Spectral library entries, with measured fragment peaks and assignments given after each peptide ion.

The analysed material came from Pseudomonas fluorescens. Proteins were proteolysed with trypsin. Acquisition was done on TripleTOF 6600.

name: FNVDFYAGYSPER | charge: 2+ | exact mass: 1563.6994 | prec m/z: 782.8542
M/Z	norm. int.	ion
85.010	55
86.097	64
120.080	76	F immonium
134.992	26
136.077	19	Y immonium
175.114	36
245.093	23	b2-NH3+
262.120	128	b2+
278.115	36
279.135	35
316.166	17
361.184	38	b3+
391.196	269
401.217	23	y3+
402.210	16
476.216	43	b4+
488.245	208	y4+
504.282	281
578.268	20
595.295	22
597.332	45
613.040	122
613.374	62
613.711	37
623.280	51	b5+
629.411	18
651.308	67	y5+
653.317	22
672.367	20
689.330	17
708.330	393	y6+
743.378	18
755.433	23
765.405	18
765.998	93
769.324	28	b6-NH3+
776.402	34
779.372	542	y7+
784.961	118
785.395	50
785.923	26
786.340	63	b6+
816.427	17
843.445	17
856.533	26
857.381	30	b7+
860.442	19
861.438	20
942.431	512	y8+
987.524	26
1022.523	25
1077.462	58	b9+
1089.503	276	y9+
1093.632	41
1164.502	26	b10+
1204.527	528	y10+
1303.598	265	y11+
1531.956	129
1564.732	1000
1624.940	52
1738.039	16
1772.983	25
1880.000	22
2142.140	22
//
Posterior probability: 0.99

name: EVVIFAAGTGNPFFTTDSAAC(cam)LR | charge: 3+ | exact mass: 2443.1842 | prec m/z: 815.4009
M/Z	norm. int.	ion
86.097	143	L/I immonium
120.079	69	F immonium
201.122	53	a2+
229.119	82	b2+
328.188	115	b3+
355.074	29
441.268	62	b4+
448.232	54	y3+
475.247	42
512.293	28
519.266	209	y4+
543.286	32
546.282	30
560.309	44
576.259	40
588.338	71	b5+
590.311	88	y5+
619.282	30
641.364	41	b6-H2O+
659.367	234	b6+
677.334	455	y6+
685.368	35
689.346	30
693.327	70	y12++
712.395	30	b7-H2O+
730.408	199	b7+
732.375	32
746.364	148
787.427	30	b8+
792.368	361	y7+
818.395	39
826.510	29
831.437	29
845.414	34
859.446	31
860.453	38
863.414	41
875.409	39	y8-H2O+
888.474	62	b9+
893.416	766	y8+
927.487	33	b10-H2O+
953.461	33
958.500	51
976.473	65
994.461	1000	y9+
1002.478	57	y19++
1014.540	42
1041.535	32	b11-H2O+
1056.429	46
1059.535	171	b11+
1093.541	78
1123.533	30	y10-H2O+
1141.528	787	y10+
1150.087	33
1161.590	29
1288.613	72	y11+
1303.679	52	b13+
1385.650	466	y12+
1450.754	29	b14+
1621.754	29
1714.789	65	y16+
1856.882	61	y18+
2004.942	55
2187.080	58
//
Posterior probability: 0.98

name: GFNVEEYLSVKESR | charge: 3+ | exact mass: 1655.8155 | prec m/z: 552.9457
M/Z	norm. int.	ion
86.096	110	L/I immonium
87.055	32	N immonium
120.081	223	F immonium
136.077	35	Y immonium
147.108	35
177.103	305	a2+
186.128	74
205.096	98	b2+
319.139	66	b3+
390.210	29	a4+
391.200	31
402.264	33
403.223	49
418.207	136	b4+
491.270	32	y8++
515.353	68
516.311	248
519.280	67	y4+
547.278	109	parent-NH3+++
555.805	74
556.288	72
559.334	58
586.389	120
602.302	31
603.315	44
604.319	64
618.357	49	y5+
644.363	33
657.427	126
660.351	33
663.377	281
670.346	38
673.308	45
675.331	32
687.393	73
703.385	37
705.389	213	y6+
711.338	44
715.356	31
719.343	35
754.442	34
757.331	37
771.471	651
774.351	89
775.353	146
779.367	142
791.440	43
818.469	111	y7+
860.424	52
878.437	194
887.441	38
981.537	109	y8+
991.514	67
1110.585	64	y9+
1221.632	46
1239.618	671	y10+
1239.630	81
1338.689	256	y11+
1435.722	39	y12-NH3+
1447.798	65
1452.724	887	y12+
1463.684	47
1656.832	1000
1661.929	137
//
Posterior probability: 0.99

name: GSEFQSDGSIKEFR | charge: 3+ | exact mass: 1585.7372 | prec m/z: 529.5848
M/Z	norm. int.	ion
102.056	16	E immonium
117.066	11	a2+
120.081	21	F immonium
127.050	13	b2-H2O+
145.061	24	b2+
256.094	36	b3-H2O+
274.105	20	b3+
276.131	12
322.188	18	y2+
421.170	12	b4+
450.284	29
451.230	21	y3+
531.281	116
574.789	12	y10-H2O++
575.283	50	y10-NH3++
579.323	39	y4+
692.404	13	y5+
836.459	47	y7+
951.491	31	y8+
1038.520	170	y9+
1061.043	15
1150.557	24
1166.582	102	y10+
1313.648	280	y11+
1424.678	34	y12-H2O+
1442.686	128	y12+
1568.743	75
1586.751	1000	parent+
//
Posterior probability: 0.99

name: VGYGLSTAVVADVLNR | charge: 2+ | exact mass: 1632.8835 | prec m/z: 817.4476
M/Z	norm. int.	ion
86.098	90	L/I immonium
129.103	36	a2+
136.078	44	Y immonium
215.141	60
243.125	144
314.165	77
442.222	53
462.270	43	a5+
490.268	34	b5+
501.315	56	y4+
527.321	42
555.315	88
616.344	56	y5+
687.381	151	y6+
717.357	32
731.373	38	b8-H2O+
749.383	63	b8+
786.445	271	y7+
810.136	39
810.461	76
810.794	68
811.135	54
830.437	60	b9-H2O+
843.428	74
848.452	60	b9+
868.501	191
885.516	244	y8+
920.137	83
920.471	93
920.801	48
943.813	64
944.153	87
944.495	67
950.428	31
956.551	251	y9+
986.507	81
986.837	91
987.170	62
1010.182	129
1010.514	145
1010.848	126
1057.603	282	y10+
1098.610	32
1114.591	32
1136.637	33
1144.633	480	y11+
1206.737	136
1257.717	48	y12+
1314.739	78	y13+
1517.897	59
1589.953	83
1615.889	34
1633.887	1000	parent+
1703.027	66
1785.941	500
1892.947	333
1956.045	135
2027.090	72
2063.050	82
2098.117	234
2117.229	39
2134.093	38
2205.118	122
2273.286	38
//
Posterior probability: 0.99